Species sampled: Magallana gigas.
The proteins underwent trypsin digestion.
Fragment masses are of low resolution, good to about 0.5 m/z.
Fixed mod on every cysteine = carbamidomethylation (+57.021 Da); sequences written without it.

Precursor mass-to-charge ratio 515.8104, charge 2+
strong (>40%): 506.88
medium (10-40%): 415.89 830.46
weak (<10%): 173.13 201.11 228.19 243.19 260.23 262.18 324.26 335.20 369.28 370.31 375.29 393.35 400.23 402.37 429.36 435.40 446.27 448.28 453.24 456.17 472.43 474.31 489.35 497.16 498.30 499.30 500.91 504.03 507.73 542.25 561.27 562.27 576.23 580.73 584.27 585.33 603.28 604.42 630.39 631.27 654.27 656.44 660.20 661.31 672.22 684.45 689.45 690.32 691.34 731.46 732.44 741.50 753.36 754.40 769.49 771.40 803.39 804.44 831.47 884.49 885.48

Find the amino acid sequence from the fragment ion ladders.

In neutral form, the 2+ precursor at m/z 515.8104 has a mass of 1029.606 Da.

y-ion ladder, read starting at the C-terminus, from H2O plus a proton (19.018):
y 375.29: +356.27 = a gap, left open
y 474.31: +99.02 = V
y 603.28: +128.97 = E
y 731.46: +128.18 = K/Q
y 830.46: +99.00 = V
Remaining mass between the last y ion and MH+: 200.15 = a gap (could be A + E, or L/I + S, or T + V, in either order)

b series (read from the N-terminus; start 1.007, a proton):
b2 201.11: +200.10 = a gap (could be A + E, or L/I + S, or T + V, in either order)
b 769.49: +568.38 = a gap, left open
b 884.49: +115.00 = D
Delta mass, final b ion to full peptide (MH+ minus water): 128.11 = K/Q

Joining the ladders at b 769.49 and y 375.29: 113.16 = L/I

Reading, N- to C-terminus: {200.10}V(K/Q)EVLD(K/Q) (unresolved stretches are given as masses). Mass does not tell L from I, so L stands for either.

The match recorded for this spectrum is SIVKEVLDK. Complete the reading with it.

The gap of 200.10 is SI, calculated 200.116.
Total: 1029.607 Da calculated, 1029.606 Da from the precursor.

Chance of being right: 0.99
Ion assignments: 173.13: a(2), 201.11: b(2), 375.29: y(3), 415.89: y(7)++, 474.31: y(4), 506.88: p-H2O++, 603.28: y(5), 604.42: y(5) isotope, 731.46: y(6), 732.44: y(6) isotope, 769.49: b(7), 830.46: y(7), 831.47: y(7) isotope, 884.49: b(8), 885.48: b(8) isotope